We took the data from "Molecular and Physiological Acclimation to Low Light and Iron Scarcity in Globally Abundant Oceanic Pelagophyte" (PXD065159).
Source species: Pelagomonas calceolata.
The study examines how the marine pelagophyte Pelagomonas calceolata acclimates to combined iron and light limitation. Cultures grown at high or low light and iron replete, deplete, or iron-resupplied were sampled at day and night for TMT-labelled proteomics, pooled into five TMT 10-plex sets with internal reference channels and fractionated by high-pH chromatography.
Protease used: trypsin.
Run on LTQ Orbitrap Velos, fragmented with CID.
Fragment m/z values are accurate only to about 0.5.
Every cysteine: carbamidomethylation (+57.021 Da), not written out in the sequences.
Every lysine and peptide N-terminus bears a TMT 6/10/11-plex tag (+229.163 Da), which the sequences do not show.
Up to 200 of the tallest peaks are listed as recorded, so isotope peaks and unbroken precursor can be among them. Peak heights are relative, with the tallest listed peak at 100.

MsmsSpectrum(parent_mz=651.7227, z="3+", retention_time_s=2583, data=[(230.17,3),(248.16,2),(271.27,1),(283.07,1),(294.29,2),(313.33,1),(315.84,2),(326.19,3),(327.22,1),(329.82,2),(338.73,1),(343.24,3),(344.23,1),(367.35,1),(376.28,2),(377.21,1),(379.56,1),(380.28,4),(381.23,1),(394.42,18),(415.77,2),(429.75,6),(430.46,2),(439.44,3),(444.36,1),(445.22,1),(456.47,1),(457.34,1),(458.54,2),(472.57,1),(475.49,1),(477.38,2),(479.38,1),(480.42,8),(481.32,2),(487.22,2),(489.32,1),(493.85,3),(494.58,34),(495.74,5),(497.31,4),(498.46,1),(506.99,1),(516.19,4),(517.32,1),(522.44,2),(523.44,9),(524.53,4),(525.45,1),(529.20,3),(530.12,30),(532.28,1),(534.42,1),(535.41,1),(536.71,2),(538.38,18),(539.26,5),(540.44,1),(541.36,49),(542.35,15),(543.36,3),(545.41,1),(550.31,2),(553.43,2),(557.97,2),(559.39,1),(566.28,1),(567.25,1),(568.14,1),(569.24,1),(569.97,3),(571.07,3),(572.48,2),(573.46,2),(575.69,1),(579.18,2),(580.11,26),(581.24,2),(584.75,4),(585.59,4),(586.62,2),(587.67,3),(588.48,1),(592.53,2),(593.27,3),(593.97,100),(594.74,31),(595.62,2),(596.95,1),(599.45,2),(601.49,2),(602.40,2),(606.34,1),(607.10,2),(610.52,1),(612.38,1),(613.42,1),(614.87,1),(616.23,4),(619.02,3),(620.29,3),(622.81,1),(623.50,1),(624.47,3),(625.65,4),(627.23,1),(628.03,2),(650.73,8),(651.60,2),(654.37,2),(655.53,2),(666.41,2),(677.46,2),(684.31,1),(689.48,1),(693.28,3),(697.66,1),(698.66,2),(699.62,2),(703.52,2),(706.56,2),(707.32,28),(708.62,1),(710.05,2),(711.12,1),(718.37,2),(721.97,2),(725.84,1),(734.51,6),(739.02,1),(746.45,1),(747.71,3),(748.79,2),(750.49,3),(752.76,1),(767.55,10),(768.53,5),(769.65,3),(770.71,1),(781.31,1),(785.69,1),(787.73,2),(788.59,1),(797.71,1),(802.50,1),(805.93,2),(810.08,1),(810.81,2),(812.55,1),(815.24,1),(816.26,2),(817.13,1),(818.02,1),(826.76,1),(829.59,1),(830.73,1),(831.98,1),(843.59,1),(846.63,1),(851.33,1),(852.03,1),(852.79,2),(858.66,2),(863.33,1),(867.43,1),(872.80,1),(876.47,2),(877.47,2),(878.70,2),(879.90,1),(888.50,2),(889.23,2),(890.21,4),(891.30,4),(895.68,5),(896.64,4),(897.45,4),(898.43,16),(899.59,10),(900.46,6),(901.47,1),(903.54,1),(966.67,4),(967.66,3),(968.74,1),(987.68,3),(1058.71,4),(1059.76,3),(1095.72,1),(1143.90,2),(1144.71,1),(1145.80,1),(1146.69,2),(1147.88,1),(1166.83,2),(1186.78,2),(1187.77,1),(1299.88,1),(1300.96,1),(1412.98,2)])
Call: KAEAEAQLIPTPAR (firm, 99%)
Elemental formula: C81[13C]8H151N21[15N]2O25 | Calculated mass: 1952.1461 Da | Intensity explained: 44% | Bonds covered: 8 of 13 | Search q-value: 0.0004 | Protein match: Uncharacterized protein (PECAL_4P07370, A0A8J2SS21) | Position in protein: 70-83 | Precursor neutral mass: 1952.146 Da | Residues the ladder does not order: A2-E3, A4-E5, P10-T11, P12-A13
Fragment annotation:
- 343.24: y3
- 394.42: b3++
- 494.58: b5++
- 523.44: y5-H2O
- 524.53: y5-H2O isotope
- 530.12: b6++
- 541.36: y5
- 542.35: y5 isotope
- 587.67: b1
- 588.48: b1 isotope
- 593.97: b7++
- 707.32: b9++
- 767.55: y7
- 768.53: y7 isotope
- 890.21: b13++
- 895.68: y8
- 966.67: y9
- 967.66: y9 isotope
- 987.68: b5
- 1058.71: b6
- 1059.76: b6 isotope
- 1166.83: y11
- 1186.78: b7
- 1187.77: b7 isotope